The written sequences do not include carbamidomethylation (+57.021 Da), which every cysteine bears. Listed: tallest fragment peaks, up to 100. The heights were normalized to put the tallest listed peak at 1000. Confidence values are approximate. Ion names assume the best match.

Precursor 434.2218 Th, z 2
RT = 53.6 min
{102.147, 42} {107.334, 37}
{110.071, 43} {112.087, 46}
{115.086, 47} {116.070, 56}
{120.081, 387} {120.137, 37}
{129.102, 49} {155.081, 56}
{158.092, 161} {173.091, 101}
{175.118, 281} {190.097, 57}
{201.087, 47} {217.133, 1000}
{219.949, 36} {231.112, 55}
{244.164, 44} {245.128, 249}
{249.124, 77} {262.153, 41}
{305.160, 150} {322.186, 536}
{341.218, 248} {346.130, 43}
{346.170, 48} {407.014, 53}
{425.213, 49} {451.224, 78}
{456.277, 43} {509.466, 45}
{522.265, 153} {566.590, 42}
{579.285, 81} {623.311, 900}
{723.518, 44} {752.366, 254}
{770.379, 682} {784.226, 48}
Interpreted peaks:
- y1, 175.118
- y2, 322.186
- y3, 451.224
- y4, 522.265
- y5, 623.311
- y6, 770.379
- b2, 245.128
- b3, 346.170
- y1-NH3, 158.092
- y2-NH3, 305.160
- y6-H2O, 752.366
- a2, 217.133
- precursor-H2O²⁺, 425.213
- internal-TA-H2O, 155.081
- internal-TA, 173.091
- internal-AE, 201.087
- internal-FT-H2O, 231.112
- internal-FT, 249.124
- imm(R-NH3), 112.087
- imm(F), 120.081
Top hit: PFTAEFR (confidence 0.99)
Molecular formula: C41H58N10O11 | Mass error: +0.5 ppm | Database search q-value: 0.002 | Precursor neutral mass: 866.429 Da | Order taken from the database: none

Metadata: Enzyme used for proteolysis: trypsin. Instrument = Q Exactive; fragmentation = HCD.